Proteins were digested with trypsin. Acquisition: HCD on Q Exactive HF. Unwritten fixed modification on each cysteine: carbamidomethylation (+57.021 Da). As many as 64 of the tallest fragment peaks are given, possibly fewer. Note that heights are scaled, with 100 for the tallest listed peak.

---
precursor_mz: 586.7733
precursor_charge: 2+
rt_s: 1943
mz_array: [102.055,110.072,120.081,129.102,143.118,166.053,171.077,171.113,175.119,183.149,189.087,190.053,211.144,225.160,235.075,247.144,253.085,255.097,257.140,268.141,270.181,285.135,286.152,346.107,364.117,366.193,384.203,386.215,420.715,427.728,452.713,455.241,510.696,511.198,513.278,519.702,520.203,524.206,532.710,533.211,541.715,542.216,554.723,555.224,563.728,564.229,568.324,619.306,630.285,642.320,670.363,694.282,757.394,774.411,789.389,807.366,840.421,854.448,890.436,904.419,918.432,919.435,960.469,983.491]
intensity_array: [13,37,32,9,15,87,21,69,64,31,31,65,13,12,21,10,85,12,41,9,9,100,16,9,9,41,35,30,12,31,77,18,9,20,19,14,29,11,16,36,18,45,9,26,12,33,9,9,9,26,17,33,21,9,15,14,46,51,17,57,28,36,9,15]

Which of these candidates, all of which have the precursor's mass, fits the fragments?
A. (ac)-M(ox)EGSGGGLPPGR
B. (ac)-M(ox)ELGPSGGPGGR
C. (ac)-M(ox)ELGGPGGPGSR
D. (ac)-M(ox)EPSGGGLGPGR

Chosen: D ((ac)-M(ox)EPSGGGLGPGR). Matches among the b and y ions: 5 for A, 6 for B, 5 for C and 8 for D.

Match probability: 0.99
Ion assignments:
m/z 190.053: b1
m/z 175.119: y1
m/z 854.448: y10
m/z 427.728: y10(2+)
m/z 386.215: y4
m/z 757.394: y9
m/z 670.363: y8
m/z 983.491: y11
m/z 102.055: imm E
m/z 255.097: b2-64
Another precursor seems to contribute: QRIDEFESM(ox) (2+, m/z 585.76): y1 166.053, y2 253.085, b4 513.278, b5 642.320, b6 789.389, b7 918.432